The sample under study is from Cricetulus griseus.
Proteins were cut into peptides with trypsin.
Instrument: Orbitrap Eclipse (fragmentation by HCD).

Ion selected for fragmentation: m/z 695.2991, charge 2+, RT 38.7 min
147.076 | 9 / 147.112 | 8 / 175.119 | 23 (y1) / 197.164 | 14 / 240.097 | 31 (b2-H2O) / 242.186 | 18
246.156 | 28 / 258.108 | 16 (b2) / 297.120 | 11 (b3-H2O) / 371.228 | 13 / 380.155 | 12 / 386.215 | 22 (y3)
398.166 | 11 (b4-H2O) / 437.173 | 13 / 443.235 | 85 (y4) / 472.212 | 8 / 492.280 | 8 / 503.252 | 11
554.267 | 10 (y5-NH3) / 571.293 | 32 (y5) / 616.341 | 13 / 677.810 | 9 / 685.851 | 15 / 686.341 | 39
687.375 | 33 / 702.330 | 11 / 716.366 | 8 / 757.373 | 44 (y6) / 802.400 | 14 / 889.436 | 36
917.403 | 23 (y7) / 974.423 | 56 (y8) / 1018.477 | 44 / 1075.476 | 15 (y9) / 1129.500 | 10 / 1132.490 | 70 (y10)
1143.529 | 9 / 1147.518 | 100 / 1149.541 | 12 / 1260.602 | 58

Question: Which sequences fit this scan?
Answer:
- EQGTGC(cam)WQGPNR (prob. 99%)

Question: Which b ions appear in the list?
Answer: b2.

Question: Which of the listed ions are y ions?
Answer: y1, y3, y4, y5, y6, y7, y8, y9 and y10.

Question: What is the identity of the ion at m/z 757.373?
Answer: The peak at m/z 757.373 is y6: the last 6 residues (WQGPNR), charge 1+.